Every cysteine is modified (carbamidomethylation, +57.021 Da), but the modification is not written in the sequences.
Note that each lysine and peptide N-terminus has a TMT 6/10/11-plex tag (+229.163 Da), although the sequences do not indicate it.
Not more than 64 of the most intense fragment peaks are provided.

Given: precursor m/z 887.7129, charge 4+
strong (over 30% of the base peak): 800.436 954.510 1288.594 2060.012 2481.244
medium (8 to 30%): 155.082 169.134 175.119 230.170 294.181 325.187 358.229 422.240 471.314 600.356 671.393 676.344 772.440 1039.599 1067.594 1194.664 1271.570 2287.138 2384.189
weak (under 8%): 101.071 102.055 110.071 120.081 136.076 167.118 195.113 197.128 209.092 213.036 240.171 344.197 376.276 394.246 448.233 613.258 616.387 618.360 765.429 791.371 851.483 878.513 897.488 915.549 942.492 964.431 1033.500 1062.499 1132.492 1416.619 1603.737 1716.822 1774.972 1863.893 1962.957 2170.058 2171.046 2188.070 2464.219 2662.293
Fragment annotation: [(101.071, "immonium Q"), (102.055, "immonium E"), (120.081, "immonium F"), (155.082, "PG internal"), (167.118, "PP-CO internal"), (169.134, "PV-CO internal"), (175.119, "y1"), (195.113, "PP internal"), (197.128, "PV internal"), (230.170, "whole tag"), (294.181, "PPV internal"), (325.187, "PVQ internal"), (344.197, "PVF internal"), (358.229, "b1"), (422.240, "PPVQ internal"), (448.233, "y4"), (471.314, "b2"), (600.356, "b3"), (613.258, "PERDD internal"), (618.360, "PPVQPV internal"), (671.393, "b4"), (676.344, "y6"), (772.440, "a5"), (791.371, "y7"), (800.436, "b5"), (897.488, "b6"), (954.510, "b7"), (1039.599, "a8"), (1062.499, "y9"), (1067.594, "b8"), (1271.570, "y11-NH3"), (1288.594, "y11"), (1603.737, "y14"), (1716.822, "y15"), (1863.893, "y16"), (1962.957, "y17"), (2060.012, "y18"), (2170.058, "y19-H2O"), (2171.046, "y19-NH3"), (2188.070, "y19"), (2287.138, "y20"), (2384.189, "y21"), (2464.219, "y22-NH3"), (2481.244, "y22")]
Call: QLEAEPGLPPVQPVFITVDPERDDVEAMAR
Confidence: confident
Other possibilities: none
Formula: C154[13C]4H252N39[15N]O50S
Precursor error: -0.2 ppm
Matched intensity: 89%
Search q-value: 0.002
Source protein: Protein SCO2 homolog, mitochondrial (SCO2, O43819)
Residues the ladder does not order: T17-D19, P20-E21, R22-D23, V25-E26, A27-A29

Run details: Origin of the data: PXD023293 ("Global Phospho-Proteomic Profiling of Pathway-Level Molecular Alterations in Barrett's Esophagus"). Organism of origin: Homo sapiens. Peptides were generated by digestion with trypsin. Source instrument: Q Exactive HF-X. Fragment m/z values are singly charged equivalents where a charge could be assigned, and as recorded otherwise.